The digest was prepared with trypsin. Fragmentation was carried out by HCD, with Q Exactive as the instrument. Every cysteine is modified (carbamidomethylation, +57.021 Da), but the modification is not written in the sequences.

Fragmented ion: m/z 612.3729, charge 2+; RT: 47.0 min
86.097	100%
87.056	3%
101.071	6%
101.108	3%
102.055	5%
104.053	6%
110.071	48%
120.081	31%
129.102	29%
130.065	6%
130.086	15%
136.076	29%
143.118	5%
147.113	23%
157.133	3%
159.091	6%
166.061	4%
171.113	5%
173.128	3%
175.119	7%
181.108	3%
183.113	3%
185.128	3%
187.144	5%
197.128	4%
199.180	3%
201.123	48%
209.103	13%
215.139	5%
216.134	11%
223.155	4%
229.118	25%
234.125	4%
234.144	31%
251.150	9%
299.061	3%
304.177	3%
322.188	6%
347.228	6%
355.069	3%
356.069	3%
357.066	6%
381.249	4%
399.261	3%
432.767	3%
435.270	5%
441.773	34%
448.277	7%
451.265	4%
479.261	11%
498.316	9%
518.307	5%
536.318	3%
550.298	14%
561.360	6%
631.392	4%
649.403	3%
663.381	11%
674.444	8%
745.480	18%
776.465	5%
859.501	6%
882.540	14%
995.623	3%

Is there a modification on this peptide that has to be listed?
No.

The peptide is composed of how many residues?
Peptide length = 11 residues.

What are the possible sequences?
DIIHALLTLSK
Confidence in the match: 0.99

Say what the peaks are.
| m/z | ion |
|---|---|
| 86.097 | L/I immonium |
| 101.108 | K immonium |
| 110.071 | H immonium |
| 129.102 | y1-H2O |
| 130.086 | y1-NH3 |
| 147.113 | y1 |
| 157.133 | internal AL-CO |
| 181.108 | internal HA-CO |
| 185.128 | internal AL |
| 187.144 | internal LT-CO |
| 197.128 | internal LT-H2O |
| 201.123 | a2 |
| 209.103 | internal HA |
| 215.139 | internal LT |
| 216.134 | y2-H2O |
| 223.155 | internal IH-CO |
| 229.118 | b2 |
| 234.144 | y2 |
| 251.150 | internal IH |
| 322.188 | internal IHA |
| 347.228 | y3 |
| 399.261 | internal ALLT |
| 432.767 | y8-H2O++ |
| 435.270 | internal IIHA |
| 441.773 | y8++ |
| 448.277 | y4 |
| 451.265 | a4 |
| 479.261 | b4 |
| 498.316 | y9++ |
| 550.298 | b5 |
| 561.360 | y5 |
| 663.381 | b6 |
| 674.444 | y6 |
| 745.480 | y7 |
| 776.465 | b7 |
| 859.501 | b8-H2O |
| 882.540 | y8 |
| 995.623 | y9 |

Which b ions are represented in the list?
b2, b4, b5, b6 and b7.

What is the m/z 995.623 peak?
For m/z 995.623, the assignment is y9: the last 9 residues (IHALLTLSK), charge 1+.

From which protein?
Alpha-1,4 glucan phosphorylase (malP_2, A0A173V0K4, Faecalibacterium prausnitzii), residues 539 to 549 (shared; other genes: 13).